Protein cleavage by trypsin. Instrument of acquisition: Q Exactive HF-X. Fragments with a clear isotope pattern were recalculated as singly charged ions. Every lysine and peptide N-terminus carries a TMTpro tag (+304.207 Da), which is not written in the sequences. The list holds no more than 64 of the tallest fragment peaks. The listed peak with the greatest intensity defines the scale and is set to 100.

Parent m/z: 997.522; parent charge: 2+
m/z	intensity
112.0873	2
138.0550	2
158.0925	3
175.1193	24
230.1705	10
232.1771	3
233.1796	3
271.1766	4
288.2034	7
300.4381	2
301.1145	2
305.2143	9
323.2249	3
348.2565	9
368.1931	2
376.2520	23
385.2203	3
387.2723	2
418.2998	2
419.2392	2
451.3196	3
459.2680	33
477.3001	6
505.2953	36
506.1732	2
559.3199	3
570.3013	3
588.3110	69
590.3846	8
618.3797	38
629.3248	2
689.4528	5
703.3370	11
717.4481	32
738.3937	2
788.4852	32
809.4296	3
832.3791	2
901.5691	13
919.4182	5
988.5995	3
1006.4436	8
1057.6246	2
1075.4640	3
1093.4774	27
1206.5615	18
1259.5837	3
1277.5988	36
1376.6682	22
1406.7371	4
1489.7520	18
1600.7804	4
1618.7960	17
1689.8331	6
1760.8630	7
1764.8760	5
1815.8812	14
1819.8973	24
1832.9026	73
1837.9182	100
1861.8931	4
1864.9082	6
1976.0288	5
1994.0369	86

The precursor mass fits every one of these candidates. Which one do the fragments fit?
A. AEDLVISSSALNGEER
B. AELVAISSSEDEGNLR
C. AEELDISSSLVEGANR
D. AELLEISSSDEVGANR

B, namely AELVAISSSEDEGNLR. Ion types: b and y; matched: 6 for A, 22 for B, 6 for C and 8 for D.

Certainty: 0.99
Fragment assignments: 112.0873 immonium R-NH3 | 158.0925 y1-NH3 | 175.1193 y1 | 271.1766 y2-NH3 | 288.2034 y2 | 301.1145 int EGN | 305.2143 whole tag | 348.2565 a1 | 376.2520 b1 | 385.2203 y3-NH3 | 459.2680 y4 | 477.3001 a2 | 505.2953 b2 | 570.3013 y5-H2O | 588.3110 y5 | 590.3846 a3 | 618.3797 b3 | 689.4528 a4 | 703.3370 y6 | 717.4481 b4 | 788.4852 b5 | 832.3791 y7 | 901.5691 b6 | 919.4182 y8 | 988.5995 b7 | 1006.4436 y9 | 1057.6246 b8-H2O | 1075.4640 y10-H2O | 1093.4774 y10 | 1206.5615 y11 | 1259.5837 y12-H2O | 1277.5988 y12 | 1376.6682 y13 | 1406.7371 b11 | 1489.7520 y14 | 1600.7804 y15-H2O | 1618.7960 y15 | 1994.0369 precursor